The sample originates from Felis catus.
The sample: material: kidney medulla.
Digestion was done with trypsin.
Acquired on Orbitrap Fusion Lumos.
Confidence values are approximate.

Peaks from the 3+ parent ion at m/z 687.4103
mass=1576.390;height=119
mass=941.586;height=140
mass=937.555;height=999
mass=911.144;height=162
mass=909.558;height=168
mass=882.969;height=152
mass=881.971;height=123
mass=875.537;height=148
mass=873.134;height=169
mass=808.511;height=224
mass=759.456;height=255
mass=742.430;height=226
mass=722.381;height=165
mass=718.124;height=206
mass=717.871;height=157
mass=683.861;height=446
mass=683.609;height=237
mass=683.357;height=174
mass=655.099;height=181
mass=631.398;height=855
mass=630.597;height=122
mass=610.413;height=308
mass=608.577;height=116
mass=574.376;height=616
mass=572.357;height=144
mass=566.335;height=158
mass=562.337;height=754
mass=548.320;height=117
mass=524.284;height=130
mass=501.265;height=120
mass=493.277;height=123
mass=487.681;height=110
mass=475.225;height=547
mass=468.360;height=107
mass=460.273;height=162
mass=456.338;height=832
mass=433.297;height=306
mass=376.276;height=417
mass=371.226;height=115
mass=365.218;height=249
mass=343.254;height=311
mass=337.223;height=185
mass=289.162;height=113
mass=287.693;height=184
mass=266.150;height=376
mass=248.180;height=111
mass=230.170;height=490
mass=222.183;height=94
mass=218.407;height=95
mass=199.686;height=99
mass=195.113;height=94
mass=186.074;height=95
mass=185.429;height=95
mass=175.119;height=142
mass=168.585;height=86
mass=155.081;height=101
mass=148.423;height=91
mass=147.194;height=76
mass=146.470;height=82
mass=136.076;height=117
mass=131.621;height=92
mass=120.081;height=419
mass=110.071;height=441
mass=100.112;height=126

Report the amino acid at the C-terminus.
Lysine, K.

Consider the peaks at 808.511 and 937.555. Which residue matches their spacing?
A residue mass of 129.043, that of glutamate (E), matches the observed gap of 129.044.

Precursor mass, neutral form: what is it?
2059.209 Da, found by subtracting 1.00728 from the m/z and multiplying the difference by 3.

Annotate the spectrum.
376.276 -> y1 +K[TMT6plex]; 574.376 -> y3 +PT; 287.693 -> y3 2+; 631.398 -> y4 +G; 759.456 -> y5 +Q; 562.337 -> y9 2+; 343.254 -> b1 +[TMT6plex]-L; 456.338 -> b2 +L; 610.413 -> b4 +PG; 808.511 -> b6 +PT; 937.555 -> b7 +E; 742.430 -> y5-NH3; 371.226 -> y5-H2O 2+; 909.558 -> a7; 155.081 -> int. PG; 195.113 -> int. PP; 266.150 -> int. PPA; 365.218 -> int. LPGP; 493.277 -> int. PPAVQ; 230.170 -> intact tag

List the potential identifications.
[TMT6plex]-LLPGPTEPPAVQGPTK[TMT6plex], probability 0.99

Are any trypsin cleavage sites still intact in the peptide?
No missed sites.

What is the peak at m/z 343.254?
The identity of the m/z 343.254 peak is b1: the first residue (L), charge 1+.

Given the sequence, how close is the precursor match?
That is an error of +0.4 ppm, since the calculated m/z is 687.4101.

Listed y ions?
y1, y3, y4, y5 and y9.